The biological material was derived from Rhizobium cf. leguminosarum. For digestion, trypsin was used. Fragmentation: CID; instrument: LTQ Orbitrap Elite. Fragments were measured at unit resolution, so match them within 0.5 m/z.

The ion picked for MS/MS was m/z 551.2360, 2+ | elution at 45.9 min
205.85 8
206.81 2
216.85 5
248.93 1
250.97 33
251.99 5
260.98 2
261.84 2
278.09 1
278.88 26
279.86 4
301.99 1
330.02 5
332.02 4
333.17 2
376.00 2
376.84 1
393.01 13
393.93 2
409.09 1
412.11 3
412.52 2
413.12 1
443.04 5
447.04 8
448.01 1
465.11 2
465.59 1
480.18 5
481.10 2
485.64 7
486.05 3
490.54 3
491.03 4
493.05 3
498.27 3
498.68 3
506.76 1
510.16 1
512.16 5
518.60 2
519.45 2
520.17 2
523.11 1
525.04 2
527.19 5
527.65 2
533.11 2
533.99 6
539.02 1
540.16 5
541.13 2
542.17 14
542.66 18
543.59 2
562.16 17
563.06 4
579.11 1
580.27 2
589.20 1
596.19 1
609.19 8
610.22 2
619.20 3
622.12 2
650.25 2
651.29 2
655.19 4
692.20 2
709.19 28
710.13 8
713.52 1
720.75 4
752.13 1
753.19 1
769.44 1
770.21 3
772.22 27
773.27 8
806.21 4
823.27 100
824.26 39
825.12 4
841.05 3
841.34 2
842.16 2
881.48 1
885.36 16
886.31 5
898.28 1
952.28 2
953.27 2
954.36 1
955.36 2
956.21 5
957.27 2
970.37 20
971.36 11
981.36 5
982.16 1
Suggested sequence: MFNFDDANK
Estimated confidence: almost certain, 99%
PTMs: none | Chemical formula: C48H68N12O16S | Monoisotopic mass: 1100.4597 Da | Precursor error: -2.0 ppm | Matched intensity: 60% | Backbone bonds with an ion: 8 of 8 | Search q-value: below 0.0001 | Neutral mass: 1100.457 Da | Residues whose order the peaks leave open: none
Labelled peaks:
mz,ion
250.97,a2
278.88,b2
332.02,y3
393.01,b3
393.93,b3 iso1
412.11,y7++
447.04,y4
448.01,y4 iso1
485.64,y8++
512.16,a4
540.16,b4
541.13,b4 iso1
542.17,precursor-H2O++
562.16,y5
563.06,y5 iso1
655.19,b5
709.19,y6
710.13,y6 iso1
770.21,b6
806.21,y7-NH3
823.27,y7
824.26,y7 iso1
841.34,b7
955.36,b8
970.37,y8
971.36,y8 iso1